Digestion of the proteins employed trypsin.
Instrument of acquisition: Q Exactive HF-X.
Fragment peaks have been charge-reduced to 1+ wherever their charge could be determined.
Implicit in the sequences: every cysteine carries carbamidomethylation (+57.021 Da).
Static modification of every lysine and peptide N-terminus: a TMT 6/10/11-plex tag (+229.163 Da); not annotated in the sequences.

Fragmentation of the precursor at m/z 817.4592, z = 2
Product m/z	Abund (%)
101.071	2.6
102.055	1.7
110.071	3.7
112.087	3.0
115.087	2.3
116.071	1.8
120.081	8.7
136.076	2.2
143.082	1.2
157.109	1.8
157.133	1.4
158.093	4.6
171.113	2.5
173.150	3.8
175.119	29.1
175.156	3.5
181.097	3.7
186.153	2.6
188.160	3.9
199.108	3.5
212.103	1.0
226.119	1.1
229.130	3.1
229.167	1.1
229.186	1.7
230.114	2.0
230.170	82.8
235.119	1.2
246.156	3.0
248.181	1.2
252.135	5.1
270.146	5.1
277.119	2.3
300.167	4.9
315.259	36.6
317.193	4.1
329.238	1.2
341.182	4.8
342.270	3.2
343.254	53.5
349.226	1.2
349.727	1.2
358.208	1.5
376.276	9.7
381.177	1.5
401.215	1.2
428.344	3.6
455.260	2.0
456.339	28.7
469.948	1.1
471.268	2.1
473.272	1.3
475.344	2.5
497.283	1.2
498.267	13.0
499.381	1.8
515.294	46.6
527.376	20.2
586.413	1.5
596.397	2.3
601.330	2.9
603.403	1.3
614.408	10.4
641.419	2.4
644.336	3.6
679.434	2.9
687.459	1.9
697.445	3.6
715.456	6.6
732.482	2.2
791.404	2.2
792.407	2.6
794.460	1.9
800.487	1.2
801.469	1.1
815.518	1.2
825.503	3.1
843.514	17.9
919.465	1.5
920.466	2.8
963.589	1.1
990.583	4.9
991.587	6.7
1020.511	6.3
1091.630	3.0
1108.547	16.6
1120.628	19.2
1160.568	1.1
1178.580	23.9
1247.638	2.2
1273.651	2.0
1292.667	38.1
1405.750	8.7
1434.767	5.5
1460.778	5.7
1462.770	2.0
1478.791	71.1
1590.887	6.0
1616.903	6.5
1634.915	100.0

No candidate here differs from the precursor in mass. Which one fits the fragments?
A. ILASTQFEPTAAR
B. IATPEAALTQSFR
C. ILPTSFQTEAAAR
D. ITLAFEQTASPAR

A
For the b and y ions, the match counts are 16 for A, 2 for B, 6 for C and 3 for D.

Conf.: 0.99
Labelled peaks: 101.071 [Q immonium], 102.055 [E immonium], 112.087 [R-NH3 immonium], 115.087 [int AA-CO], 120.081 [F immonium], 143.082 [int AA], 157.109 [y1-H2O], 158.093 [y1-NH3], 171.113 [int PT-CO], 175.119 [y1], 181.097 [int PT-H2O], 199.108 [int PT], 212.103 [int TQ-H2O], 229.130 [y2-NH3], 230.114 [int TQ], 230.170 [whole tag], 246.156 [y2], 252.135 [int PTA-H2O], 270.146 [int PTA], 277.119 [int FE], 300.167 [y3-NH3], 315.259 [a1], 317.193 [y3], 341.182 [int PTAA], 343.254 [b1], 401.215 [y4-NH3], 428.344 [a2], 456.339 [b2], 497.283 [y5-H2O], 498.267 [y5-NH3], 499.381 [a3], 515.294 [y5], 527.376 [b3], 586.413 [a4], 596.397 [b4-H2O], 614.408 [b4], 644.336 [y6], 687.459 [a5], 697.445 [b5-H2O], 715.456 [b5], 791.404 [y7], 815.518 [a6], 825.503 [b6-H2O], 843.514 [b6], 919.465 [y8], 990.583 [b7], 1020.511 [y9], 1160.568 [y11-H2O], 1178.580 [y11], 1273.651 [y12-H2O]